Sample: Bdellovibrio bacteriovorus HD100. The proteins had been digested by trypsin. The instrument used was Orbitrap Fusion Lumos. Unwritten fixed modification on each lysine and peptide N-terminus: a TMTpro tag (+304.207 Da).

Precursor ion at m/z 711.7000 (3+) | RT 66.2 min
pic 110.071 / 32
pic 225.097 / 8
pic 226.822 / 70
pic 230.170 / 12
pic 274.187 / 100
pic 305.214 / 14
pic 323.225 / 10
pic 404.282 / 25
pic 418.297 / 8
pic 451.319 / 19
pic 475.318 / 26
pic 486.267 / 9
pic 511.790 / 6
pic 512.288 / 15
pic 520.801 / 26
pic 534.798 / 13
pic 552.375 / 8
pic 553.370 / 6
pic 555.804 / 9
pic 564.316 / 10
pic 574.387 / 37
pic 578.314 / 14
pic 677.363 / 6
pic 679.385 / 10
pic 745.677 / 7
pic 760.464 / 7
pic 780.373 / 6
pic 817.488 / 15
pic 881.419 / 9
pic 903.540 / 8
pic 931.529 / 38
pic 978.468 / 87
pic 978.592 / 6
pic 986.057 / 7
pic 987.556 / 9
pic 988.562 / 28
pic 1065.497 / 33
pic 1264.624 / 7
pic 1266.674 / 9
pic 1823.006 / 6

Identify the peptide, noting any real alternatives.
VAVWGNHSPTMYPDVR (confident)

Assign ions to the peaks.
y2 274.19 | y4 486.27 | y6 780.37 | y7 881.42 | y8 978.47 | y9 1065.50 | b1 404.28 | b2 475.32 | b3 574.39 | b4 760.46 | b5 817.49 | b6 931.53 | b7++ 534.80 | b8++ 578.31 | b10++ 677.36 | a6 903.54 | int HS 225.10 | imm(H) 110.07 | cleaved tag 305.21

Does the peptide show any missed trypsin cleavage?
The peptide contains none.